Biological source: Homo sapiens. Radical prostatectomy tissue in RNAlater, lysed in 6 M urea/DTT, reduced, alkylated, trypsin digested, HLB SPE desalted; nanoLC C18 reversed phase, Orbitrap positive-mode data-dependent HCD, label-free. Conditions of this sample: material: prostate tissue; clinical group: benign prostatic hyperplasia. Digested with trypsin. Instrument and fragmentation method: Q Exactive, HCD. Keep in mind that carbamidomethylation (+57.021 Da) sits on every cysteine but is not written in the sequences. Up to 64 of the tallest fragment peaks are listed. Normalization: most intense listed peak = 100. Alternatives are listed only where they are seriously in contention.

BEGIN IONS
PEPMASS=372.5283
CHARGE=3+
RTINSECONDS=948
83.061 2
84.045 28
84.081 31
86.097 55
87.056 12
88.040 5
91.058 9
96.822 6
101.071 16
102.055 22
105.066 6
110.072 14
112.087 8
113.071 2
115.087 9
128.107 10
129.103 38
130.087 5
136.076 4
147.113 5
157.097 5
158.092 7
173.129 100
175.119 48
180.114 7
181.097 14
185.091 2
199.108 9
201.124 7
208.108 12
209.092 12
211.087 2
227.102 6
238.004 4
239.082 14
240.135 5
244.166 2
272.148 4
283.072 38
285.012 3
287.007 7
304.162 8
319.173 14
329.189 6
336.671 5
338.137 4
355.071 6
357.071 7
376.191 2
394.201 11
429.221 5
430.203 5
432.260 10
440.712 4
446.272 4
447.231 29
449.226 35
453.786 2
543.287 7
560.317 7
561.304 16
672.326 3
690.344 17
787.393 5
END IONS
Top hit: SIQPEEKER, firm, 99%
Chemical formula: C46H78N14O18
Bonds covered: 7 of 8
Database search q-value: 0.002
Protein match: L-aminoadipate-semialdehyde dehydrogenase-phosphopantetheinyl transferase (AASDHPPT, Q9NRN7)
Observed mass: 1114.563 Da
Order not shown by the fragments: S1-I2
Interpreted peaks: 175.119 is y(1)+, 304.162 is y(2)+, 432.260 is y(3)+, 561.304 is y(4)+, 690.344 is y(5)+, 787.393 is y(6)+, 394.201 is y(6)++, 201.124 is b(2)+, 158.092 is y(1)-NH3+, 543.287 is y(4)-H2O+, 272.148 is y(4)-H2O++, 336.671 is y(5)-H2O++, 449.226 is y(7)-H2O++, 173.129 is a(2)+, 199.108 is internal PE-CO, 209.092 is internal PE-H2O, 227.102 is internal PE, 84.045 is imm. E-H2O, 84.081 is imm. K-NH3, 86.097 is imm. L/I, 101.071 is imm. Q, 102.055 is imm. E, 112.087 is imm. R-NH3